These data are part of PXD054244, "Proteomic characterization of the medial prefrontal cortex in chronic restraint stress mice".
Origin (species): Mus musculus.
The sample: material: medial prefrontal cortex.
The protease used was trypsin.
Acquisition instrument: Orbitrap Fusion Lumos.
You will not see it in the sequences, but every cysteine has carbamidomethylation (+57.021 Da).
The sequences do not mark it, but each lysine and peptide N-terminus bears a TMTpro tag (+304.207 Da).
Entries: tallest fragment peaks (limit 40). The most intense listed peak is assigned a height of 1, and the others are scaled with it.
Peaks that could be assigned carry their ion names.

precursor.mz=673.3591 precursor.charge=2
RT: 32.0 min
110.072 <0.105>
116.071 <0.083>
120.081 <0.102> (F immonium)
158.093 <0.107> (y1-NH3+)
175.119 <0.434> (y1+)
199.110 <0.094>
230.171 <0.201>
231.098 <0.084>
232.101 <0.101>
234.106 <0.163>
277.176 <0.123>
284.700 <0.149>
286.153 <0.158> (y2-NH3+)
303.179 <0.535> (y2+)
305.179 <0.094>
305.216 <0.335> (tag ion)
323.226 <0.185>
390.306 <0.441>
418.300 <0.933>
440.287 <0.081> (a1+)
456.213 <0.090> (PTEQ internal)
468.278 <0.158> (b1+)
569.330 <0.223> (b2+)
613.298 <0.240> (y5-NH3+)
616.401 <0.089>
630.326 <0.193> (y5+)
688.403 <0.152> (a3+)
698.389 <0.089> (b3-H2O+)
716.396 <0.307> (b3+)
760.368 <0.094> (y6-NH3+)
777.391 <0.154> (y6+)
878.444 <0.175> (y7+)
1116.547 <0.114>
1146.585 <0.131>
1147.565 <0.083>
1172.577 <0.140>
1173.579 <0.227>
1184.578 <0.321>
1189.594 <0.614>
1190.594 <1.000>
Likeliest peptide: YTFPTEQR
Est. probability: 0.99
Alternative assignments: n/a
PTMs: only the fixed ones
Elemental formula: C55[13C]7H93N13[15N]2O18
Precursor error: +2.8 ppm
Backbone bonds with an ion: 5 of 7
Observed mass: 1344.704 Da